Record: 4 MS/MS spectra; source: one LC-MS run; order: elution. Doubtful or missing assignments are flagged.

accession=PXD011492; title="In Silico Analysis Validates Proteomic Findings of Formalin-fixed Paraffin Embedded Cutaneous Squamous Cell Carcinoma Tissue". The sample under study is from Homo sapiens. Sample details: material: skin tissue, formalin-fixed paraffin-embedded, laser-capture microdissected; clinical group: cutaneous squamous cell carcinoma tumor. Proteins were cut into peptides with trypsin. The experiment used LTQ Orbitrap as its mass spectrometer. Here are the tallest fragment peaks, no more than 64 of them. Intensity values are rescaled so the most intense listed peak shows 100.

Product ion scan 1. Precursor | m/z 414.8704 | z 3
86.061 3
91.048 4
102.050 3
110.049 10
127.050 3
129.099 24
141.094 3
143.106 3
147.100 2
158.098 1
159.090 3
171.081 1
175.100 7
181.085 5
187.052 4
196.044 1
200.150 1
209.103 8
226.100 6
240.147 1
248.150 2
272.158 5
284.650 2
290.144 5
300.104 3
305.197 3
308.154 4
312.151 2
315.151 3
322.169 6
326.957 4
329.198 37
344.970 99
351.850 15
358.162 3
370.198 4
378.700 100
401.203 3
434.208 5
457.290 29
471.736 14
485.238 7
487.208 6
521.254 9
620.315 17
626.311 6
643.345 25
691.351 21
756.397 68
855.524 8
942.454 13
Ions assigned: y3 +GPR (329.198), y4 +K (457.290), y6 +GE (643.345), y7 +P[+15.9949] (756.397), y7(2+) (378.700), y9 +GE (942.454), y9(2+) (471.736), b5 (487.208), y6-NH3 (626.311)
Top candidate: GDKGEP[+15.9949]GEKGPR
How sure: about even

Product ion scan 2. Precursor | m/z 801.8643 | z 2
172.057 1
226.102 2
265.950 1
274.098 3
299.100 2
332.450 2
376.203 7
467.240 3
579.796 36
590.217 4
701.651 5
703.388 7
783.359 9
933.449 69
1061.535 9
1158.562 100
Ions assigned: no assignments
Top candidate: not identified

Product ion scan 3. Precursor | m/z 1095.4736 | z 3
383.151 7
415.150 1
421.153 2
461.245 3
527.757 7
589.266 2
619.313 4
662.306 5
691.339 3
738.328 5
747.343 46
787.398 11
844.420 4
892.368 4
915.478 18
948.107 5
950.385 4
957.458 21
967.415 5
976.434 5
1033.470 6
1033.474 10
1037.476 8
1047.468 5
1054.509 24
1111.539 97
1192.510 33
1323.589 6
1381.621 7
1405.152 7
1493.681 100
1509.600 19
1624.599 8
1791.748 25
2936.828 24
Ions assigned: y4 (461.245), y6 +GT (619.313), y8 +PA (787.398), y9 +G (844.420), y10 +P[+15.9949] (957.458), y11 +P (1054.509), y11(2+) (527.757), y12 +G (1111.539), y14 +PD (1323.589), y14(2+) (662.306), y16 +P[+15.9949]G (1493.681), y16(2+) (747.343), b11 (892.368), b14 +KGD (1192.510), b20 (1791.748), y11-NH3 (1037.476), y16-H2O(2+) (738.328), b8-H2O (589.266), internal P[+15.9949]GPD (383.151)
Top candidate: GPAGP[+15.9949]PGGP[+15.9949]GDKGDP[+15.9949]GEDGQP[+15.9949]GPDGPP[+15.9949]GPAGTTGQR
How sure: less likely
Also possible: GP[+15.9949]AGPPGGP[+15.9949]GDKGDP[+15.9949]GEDGQP[+15.9949]GPDGPP[+15.9949]GPAGTTGQR (less likely)
The doubt is over which residue is modified.

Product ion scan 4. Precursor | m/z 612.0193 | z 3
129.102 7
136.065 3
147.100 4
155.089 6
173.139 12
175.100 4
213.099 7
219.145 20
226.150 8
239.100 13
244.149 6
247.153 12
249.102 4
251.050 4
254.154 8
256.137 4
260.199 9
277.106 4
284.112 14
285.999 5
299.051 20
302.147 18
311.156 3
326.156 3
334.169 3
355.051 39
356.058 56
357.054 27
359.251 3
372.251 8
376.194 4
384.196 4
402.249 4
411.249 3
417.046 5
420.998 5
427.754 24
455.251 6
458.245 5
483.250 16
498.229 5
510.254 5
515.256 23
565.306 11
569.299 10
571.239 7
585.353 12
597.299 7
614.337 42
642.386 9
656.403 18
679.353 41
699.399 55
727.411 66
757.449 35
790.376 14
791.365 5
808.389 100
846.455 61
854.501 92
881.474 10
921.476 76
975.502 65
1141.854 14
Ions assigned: y7 (656.403), y8 +T (757.449), y9 +P (854.501), y9(2+) (427.754), b2 +[+57.0215]-FP (302.147), b5 +GVG (515.256), b7 +VL (727.411), b9 +PG (881.474), y1-H2O (129.102), internal PTGAGV (483.250)
Top candidate: [+57.0215]-FPGVGVLPGVPTGAGVKPK
How sure: about even